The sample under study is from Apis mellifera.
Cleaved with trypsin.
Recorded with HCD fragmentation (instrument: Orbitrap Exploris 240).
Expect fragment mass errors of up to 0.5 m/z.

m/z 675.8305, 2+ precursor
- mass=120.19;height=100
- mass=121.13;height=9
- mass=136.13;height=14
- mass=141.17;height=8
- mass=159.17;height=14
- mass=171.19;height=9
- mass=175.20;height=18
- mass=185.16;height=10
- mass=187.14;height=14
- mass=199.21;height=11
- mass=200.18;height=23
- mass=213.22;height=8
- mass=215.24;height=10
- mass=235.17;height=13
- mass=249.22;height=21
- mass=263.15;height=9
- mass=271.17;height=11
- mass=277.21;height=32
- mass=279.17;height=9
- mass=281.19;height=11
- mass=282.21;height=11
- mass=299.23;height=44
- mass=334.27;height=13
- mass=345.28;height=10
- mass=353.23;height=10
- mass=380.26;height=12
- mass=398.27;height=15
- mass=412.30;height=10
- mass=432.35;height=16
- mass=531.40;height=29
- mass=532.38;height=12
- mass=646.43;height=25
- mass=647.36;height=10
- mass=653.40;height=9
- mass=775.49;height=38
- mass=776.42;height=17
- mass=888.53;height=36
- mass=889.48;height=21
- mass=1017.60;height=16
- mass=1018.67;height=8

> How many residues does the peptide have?
The peptide has 12 residues.

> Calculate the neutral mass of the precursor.
The calculation (m/z − 1.00728) × 2 returns 1349.646 Da.

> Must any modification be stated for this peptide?
No.

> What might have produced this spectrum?
ADFELEDVSGIR, 0.99

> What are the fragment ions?
Imm-F: 120.19
y7: 775.49
y8: 888.53
y5: 531.40
y6: 646.43
y8 iso1: 889.48
y1: 175.20
y7 iso1: 776.42
y4: 432.35
y9: 1017.60
b2: 187.14
a2: 159.17
b3: 334.27
y5 iso1: 532.38
y2-NH3: 271.17
y3: 345.28
y6 iso1: 647.36
y9 iso1: 1018.67

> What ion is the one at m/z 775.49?
What appears at m/z 775.49 is y7, namely the last 7 residues (EDVSGIR), charge 1+.

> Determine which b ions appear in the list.
b2 and b3.